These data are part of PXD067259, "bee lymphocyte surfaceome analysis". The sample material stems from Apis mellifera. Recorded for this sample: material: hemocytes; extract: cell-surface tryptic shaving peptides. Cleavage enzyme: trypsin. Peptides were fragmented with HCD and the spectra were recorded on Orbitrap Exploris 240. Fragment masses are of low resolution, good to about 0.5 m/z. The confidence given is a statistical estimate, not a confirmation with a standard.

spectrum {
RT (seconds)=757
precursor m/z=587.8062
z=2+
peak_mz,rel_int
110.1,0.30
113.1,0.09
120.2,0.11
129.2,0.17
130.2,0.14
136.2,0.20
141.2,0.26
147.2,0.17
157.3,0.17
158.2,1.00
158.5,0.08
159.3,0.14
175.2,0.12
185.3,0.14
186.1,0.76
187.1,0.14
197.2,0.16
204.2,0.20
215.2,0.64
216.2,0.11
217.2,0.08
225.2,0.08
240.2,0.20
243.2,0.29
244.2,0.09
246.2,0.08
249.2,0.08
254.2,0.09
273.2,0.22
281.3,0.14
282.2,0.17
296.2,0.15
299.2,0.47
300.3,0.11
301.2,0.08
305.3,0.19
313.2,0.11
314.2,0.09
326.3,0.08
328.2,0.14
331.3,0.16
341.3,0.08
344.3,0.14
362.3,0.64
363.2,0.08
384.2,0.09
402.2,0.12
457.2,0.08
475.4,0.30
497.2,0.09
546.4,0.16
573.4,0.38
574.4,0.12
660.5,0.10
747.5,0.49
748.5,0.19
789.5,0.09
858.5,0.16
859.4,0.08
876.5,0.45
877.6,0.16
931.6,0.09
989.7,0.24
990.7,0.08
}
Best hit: NALESNALGTGK
P(correct): 99%
Monoisotopic mass: 1173.5990 Da; Error: -1.0 ppm; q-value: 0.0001; Protein: Microsomal triglyceride transfer protein large subunit (551250, A0A7M7R9P8); Protein positions: 324-335; Measured neutral mass: 1173.598 Da
Ions assigned: y1 (147.2), y2 (204.2), y3 (305.3), y4 (362.3), y5 (475.4), y6 (546.4), y7 (660.5), y8 (747.5), y9 (876.5), y10 (989.7), b2 (186.1), b3 (299.2), y1-H2O (129.2), y4-H2O (344.3), y5-H2O (457.2), y9-H2O (858.5), b3-H2O (281.3), b3-NH3 (282.2), b5-H2O (497.2), a2 (158.2), y4 13C (363.2), y8 13C (748.5), y9-H2O 13C (859.4), y9 13C (877.6), y10 13C (990.7)